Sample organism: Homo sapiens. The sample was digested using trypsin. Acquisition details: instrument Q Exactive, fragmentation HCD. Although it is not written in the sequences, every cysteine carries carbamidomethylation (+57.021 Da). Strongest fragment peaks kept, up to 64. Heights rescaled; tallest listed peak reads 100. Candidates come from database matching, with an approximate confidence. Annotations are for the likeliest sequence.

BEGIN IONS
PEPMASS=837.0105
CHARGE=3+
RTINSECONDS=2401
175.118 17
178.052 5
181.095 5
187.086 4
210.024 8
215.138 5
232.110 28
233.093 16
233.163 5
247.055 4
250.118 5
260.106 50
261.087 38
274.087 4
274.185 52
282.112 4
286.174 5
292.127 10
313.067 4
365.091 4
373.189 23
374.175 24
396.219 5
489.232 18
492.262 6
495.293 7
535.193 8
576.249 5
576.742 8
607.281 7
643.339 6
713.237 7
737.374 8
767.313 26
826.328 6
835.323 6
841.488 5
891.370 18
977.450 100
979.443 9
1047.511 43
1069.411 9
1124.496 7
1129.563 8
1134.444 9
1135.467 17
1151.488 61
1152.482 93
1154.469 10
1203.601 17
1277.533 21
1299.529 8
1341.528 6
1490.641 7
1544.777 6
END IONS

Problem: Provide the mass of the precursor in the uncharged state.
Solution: Subtract 1.00728 from the m/z and multiply the result by 3: 2508.010 Da.

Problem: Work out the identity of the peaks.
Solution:
175.118  y1 +R
274.185  y2 +V
607.281  y5 +SMD
767.313  y6 +C
977.450  y8 +PL
489.232  y8^2
1124.496  y9 +M[Oxidation]
1341.528  y11 +GC
292.127  b2 +YQ
713.237  b5 +CTC
826.328  b6 +L
1069.411  b9 +DGA
1277.533  y11-64
535.193  b4-18
365.091  int. GCM[Oxidation]

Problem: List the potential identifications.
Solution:
1. YQCTCLDGAVGCM[Oxidation]PLCSMDVR 99%

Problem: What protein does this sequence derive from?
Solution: CCN family member 2 (CCN2, P29279), residues 122 to 142.

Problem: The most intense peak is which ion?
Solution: The identity of the m/z 977.450 peak is y8: the last 8 residues (PLCSMDVR), charge 1+.

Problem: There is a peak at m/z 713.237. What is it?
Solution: Peak m/z 713.237 -> b5: the first 5 residues (YQCTC), charge 1+.